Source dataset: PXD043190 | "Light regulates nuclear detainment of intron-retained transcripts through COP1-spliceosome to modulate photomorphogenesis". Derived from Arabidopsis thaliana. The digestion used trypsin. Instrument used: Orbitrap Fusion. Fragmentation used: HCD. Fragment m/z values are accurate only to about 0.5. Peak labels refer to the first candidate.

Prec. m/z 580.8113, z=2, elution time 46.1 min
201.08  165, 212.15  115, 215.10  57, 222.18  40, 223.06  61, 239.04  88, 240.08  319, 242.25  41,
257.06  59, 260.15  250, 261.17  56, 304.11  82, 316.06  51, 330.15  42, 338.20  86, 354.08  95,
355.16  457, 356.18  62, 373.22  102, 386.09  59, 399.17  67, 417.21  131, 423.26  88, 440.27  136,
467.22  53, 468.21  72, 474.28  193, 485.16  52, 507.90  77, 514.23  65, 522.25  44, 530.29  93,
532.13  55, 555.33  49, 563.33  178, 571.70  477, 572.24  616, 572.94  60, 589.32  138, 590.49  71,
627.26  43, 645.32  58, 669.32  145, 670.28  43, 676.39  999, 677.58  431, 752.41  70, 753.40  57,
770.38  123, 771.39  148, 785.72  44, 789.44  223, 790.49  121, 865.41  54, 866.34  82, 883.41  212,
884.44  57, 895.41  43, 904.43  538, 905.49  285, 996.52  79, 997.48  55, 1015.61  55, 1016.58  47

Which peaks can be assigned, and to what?
y2 +LK (260.15) | y3 +L (373.22) | y4 +T (474.28) | y5 +D (589.32) | y6 +S (676.39) | y7 +I (789.44) | y8 +D (904.43) | b2 +QQ (257.06) | b4 +DI (485.16) | y7-H2O (771.39) | b2-H2O (239.04) | b2-NH3 (240.08) | b3-H2O (354.08) | b4-H2O (467.22) | b4-NH3 (468.21) | b6-H2O (669.32) | b7-H2O (770.38) | b8-H2O (883.41) | b9-H2O (996.52) | y3-H2O or b3-NH3 (355.16) | precursor-H2O^2 (571.70) | y5 13C (590.49) | y6 13C (677.58) | y7 13C (790.49) | y8 13C (905.49)

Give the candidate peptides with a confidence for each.
QQDISDTLLK (99%)

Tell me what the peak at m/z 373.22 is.
The ion observed at m/z 373.22 is y3. It represents the last 3 residues (LLK), charge 1+.